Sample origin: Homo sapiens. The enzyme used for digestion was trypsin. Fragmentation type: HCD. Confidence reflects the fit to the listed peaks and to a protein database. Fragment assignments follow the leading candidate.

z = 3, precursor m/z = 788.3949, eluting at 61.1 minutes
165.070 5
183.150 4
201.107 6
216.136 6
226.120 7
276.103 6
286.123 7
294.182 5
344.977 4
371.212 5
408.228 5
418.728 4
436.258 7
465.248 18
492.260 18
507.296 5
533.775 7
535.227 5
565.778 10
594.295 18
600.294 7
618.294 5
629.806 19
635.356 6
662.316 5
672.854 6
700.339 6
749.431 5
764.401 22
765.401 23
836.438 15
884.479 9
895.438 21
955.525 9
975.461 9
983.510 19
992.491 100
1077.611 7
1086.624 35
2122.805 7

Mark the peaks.
y2 at 294.182; y3 at 408.228; y4 at 465.248; y5 at 594.295; y7 at 764.401; y8 at 895.438; y9 at 992.491; b2 at 216.136; b7 at 765.401; b8 at 836.438; b8++ at 418.728; b9 at 983.510; b9++ at 492.260; b10++ at 565.778; b11++ at 629.806; y9-NH3 at 975.461; internal M(ox)Q at 276.103; internal PMG at 286.123

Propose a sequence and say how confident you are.
SKLNHNAAFM(ox)QIPMGLEGNFK (near certain, 99%)

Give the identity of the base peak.
mz=992.491; ion=y9; description=the last 9 residues (PMGLEGNFK), charge 1+

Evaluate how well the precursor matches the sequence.
The calculated m/z equals 788.3927; accordingly, the error equals +2.8 ppm.

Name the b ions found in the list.
b2, b7, b8, b9, b10 and b11.

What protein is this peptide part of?
Elongation factor G, mitochondrial (GFM1, Q96RP9), residues 192 to 212.